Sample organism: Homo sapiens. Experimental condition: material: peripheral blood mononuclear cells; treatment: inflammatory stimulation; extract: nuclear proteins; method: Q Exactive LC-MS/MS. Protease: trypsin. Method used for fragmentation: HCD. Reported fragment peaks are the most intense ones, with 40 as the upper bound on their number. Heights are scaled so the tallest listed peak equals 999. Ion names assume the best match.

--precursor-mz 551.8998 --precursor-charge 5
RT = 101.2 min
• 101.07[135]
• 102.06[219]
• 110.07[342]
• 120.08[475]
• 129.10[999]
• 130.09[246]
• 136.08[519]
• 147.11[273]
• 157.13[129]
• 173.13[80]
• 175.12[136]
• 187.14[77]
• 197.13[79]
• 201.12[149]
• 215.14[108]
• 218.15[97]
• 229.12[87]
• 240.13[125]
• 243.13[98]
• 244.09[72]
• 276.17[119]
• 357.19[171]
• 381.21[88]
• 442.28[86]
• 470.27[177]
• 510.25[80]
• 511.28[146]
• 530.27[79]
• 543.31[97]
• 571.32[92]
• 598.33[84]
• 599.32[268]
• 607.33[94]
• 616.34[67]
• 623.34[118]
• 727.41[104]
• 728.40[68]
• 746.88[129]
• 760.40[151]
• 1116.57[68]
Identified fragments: 147.11 [y1]; 218.15 [y2]; 381.21 [y3]; 510.25 [y4]; 623.34 [y5]; 760.40 [y6]; 1116.57 [y9]; 357.19 [b3]; 470.27 [b4]; 599.32 [b5]; 727.41 [b6]; 543.31 [b9^2]; 607.33 [b10^2]; 728.40 [b12^2]; 129.10 [y1-H2O]; 130.09 [y1-NH3]; 201.12 [y2-NH3]; 598.33 [b10-H2O^2]; 442.28 [a4]; 571.32 [a5]; 215.14 [internal LE-CO]; 229.12 [internal ID]; 243.13 [internal LE]; 244.09 [internal DQ]; 101.07 [Q immonium]; 102.06 [E immonium]; 110.07 [H immonium]; 136.08 [Y immonium]
Leading candidate: REALEKTEKQLEAIDQLHLEYAK
Match confidence: confident, 99%
Other candidates: nothing close
Calculated monoisotopic mass: 2754.4552 Da
Precursor error: +2.7 ppm
Species: Homo sapiens
Observed mass: 2754.463 Da